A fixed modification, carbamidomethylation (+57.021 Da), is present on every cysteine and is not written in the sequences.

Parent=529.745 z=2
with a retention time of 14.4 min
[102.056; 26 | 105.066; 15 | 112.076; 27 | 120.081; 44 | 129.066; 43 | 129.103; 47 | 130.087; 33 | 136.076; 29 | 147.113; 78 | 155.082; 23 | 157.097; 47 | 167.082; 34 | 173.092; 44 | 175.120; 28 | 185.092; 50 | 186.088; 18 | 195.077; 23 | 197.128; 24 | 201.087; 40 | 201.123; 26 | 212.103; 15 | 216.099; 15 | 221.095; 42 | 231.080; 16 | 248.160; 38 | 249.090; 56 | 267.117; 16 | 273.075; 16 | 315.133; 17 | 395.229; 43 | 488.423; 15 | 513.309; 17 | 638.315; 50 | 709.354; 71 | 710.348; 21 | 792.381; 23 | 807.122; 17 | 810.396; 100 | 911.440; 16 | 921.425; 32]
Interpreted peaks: y1 +K 147.11; y2 +T 248.16; y3 +F 395.23; y5 +NE 638.32; y6 +A 709.35; y7 +T 810.40; y8 +T 911.44; b2 +M[Oxidation]T 249.09; y1-H2O 129.10; y1-NH3 130.09; y7-H2O 792.38; b2-CH4SO 185.09; b2-H2O 231.08; a2 221.10; internal-TA-H2O 155.08; internal-TA 173.09; internal-AN 186.09; immonium E 102.06; immonium F 120.08
Candidates:
1) M[Oxidation]TTANEFTK (prob. 0.99)
Modified residues: oxidation on M1
Elemental formula: C44H71N11O17S
Explained intensity: 61%
Cleavages seen: 7 of 8
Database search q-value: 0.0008
Precursor neutral mass: 1057.475 Da

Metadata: Protease: trypsin. For these measurements the instrument was Q Exactive HF and fragmentation was done by HCD.